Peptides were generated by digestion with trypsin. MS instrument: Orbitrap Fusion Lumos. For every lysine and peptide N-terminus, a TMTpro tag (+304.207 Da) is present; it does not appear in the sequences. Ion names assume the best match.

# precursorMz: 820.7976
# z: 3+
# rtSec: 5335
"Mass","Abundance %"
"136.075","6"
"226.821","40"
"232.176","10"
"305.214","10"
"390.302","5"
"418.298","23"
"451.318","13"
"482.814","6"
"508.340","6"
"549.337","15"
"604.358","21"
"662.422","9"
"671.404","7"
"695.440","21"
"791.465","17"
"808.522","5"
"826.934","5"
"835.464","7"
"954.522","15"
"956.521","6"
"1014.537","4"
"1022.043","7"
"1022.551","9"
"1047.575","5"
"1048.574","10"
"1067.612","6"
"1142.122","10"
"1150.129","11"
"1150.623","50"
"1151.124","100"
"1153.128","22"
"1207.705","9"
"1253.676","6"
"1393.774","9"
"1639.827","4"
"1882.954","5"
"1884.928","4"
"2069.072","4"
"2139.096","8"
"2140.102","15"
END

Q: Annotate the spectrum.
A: y_1 +K 451.318, y_3 +PF 695.440, y_4 +L 808.522, y_5++ +R 482.814, y_7 +NE 1207.705, y_7++ 604.358, y_9 +AD 1393.774, y_11++ +YI 835.464, y_13++ +LE 956.521, y_14++ +M 1022.043, b_1 +L 418.298, b_2 +M 549.337, b_3 +L 662.422, b_4 +E 791.465, b_5 +Y 954.522, b_6 +I 1067.612, b_8 +AD 1253.676, b_11++ +NER 826.934, a_1 390.302, Imm-Y 136.075, tag ion 305.214, y_14++ iso1 1022.551

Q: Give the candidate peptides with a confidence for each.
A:
1) LMLEYIADNERLPFK (0.99)